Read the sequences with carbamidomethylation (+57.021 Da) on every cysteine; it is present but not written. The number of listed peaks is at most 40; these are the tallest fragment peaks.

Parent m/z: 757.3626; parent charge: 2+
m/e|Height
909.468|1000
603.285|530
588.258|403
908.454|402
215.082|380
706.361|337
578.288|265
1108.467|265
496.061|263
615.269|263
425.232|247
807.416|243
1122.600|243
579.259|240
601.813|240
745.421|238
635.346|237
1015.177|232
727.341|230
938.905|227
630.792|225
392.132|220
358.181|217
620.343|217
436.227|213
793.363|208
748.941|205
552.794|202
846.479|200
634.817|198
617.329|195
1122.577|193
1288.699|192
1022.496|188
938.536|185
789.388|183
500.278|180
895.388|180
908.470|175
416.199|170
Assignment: EMMTITTAAQNFR, 0.90
Modifications: none; Formula: C63H104N18O21S2; Error: +2.7 ppm; Matched intensity: 23%; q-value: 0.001; Species: Candidatus Lokiarchaeum; Precursor neutral mass: 1512.711 Da
Peaks accounted for: y3 = 436.227; y6 = 706.361; y7 = 807.416; y8 = 908.454; y10 = 1122.600; b3 = 392.132; y7-18 = 789.388; y10-18^2+ = 552.794; b5-18 = 588.258

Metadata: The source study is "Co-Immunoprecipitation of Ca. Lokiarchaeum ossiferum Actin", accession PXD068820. Organism of origin: Candidatus Lokiarchaeum ossiferum. Recorded for this sample: material: formaldehyde-crosslinked cell lysate; treatment: anti-Lokiactin antibody pull-down; extract: immunoprecipitation, on-bead digest. Enzyme used for proteolysis: trypsin. Instrument | timsTOF HT.